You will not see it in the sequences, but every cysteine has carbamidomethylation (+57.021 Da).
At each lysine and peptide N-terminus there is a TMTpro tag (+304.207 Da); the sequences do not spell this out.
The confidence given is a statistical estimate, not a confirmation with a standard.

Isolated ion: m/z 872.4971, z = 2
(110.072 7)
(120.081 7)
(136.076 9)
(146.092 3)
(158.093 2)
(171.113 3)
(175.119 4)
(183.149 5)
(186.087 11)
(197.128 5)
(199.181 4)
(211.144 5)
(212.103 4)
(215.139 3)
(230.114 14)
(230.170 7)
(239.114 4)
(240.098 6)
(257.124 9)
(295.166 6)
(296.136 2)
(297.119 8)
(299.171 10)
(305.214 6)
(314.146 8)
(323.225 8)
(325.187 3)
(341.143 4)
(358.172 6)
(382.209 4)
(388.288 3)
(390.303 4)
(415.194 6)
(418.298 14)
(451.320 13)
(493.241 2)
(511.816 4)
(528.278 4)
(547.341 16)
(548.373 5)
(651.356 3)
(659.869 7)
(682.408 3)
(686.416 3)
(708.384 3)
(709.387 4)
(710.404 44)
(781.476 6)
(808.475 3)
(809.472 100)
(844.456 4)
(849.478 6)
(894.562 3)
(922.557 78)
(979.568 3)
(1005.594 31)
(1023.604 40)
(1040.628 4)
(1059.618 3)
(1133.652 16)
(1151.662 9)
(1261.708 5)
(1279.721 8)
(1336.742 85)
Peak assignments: 295.166 y(2) +IY, 418.298 b(1) +I, 547.341 b(2) +E, 710.404 b(3) +Y, 809.472 b(4) +V, 922.557 b(5) +L, 1023.604 b(6) +T, 1151.662 b(7) +Q, 1279.721 b(8) +Q, 1336.742 b(9) +G, 1005.594 b(6)-18, 1133.652 b(7)-18, 1261.708 b(8)-18, 390.303 a(1), 682.408 a(3), 781.476 a(4), 894.562 a(5), 158.093 internal QG-28, 171.113 internal GL, 186.087 internal QG, 197.128 internal LT-18, 212.103 internal TQ-18, 215.139 internal LT, 230.114 internal TQ, 257.124 internal QQ, 299.171 internal QGL, 314.146 internal QQG, 358.172 internal TQQ, 415.194 internal TQQG, 136.076 imm. Y, 305.214 cleaved tag
Rank 1: IEYVLTQQGLIY
ID confidence: 99%
Runners-up: none found
Mods: only the fixed ones; Molecular formula: C76[13C]7H131N15[15N]2O23; Mass error: +1.0 ppm; Cleavages seen: 10 of 11; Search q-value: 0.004; Source protein: Protein-glutamine gamma-glutamyltransferase 2 (TGM2, A0A9F3QUC0); Measured neutral mass: 1742.980 Da; Stretches of unproven order: I11-Y12

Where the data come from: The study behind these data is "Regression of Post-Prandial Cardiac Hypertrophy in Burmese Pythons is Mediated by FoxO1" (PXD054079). Sampled organism(s): Python bivittatus. Experimental condition: material: heart ventricle tissue; mixed: pooled feeding timepoints (TMT multiplex). Proteolysis was carried out with trypsin. These spectra were measured on Q Exactive HF-X. Processing: isotope clusters collapsed and converted to charge 1; other peaks left as measured.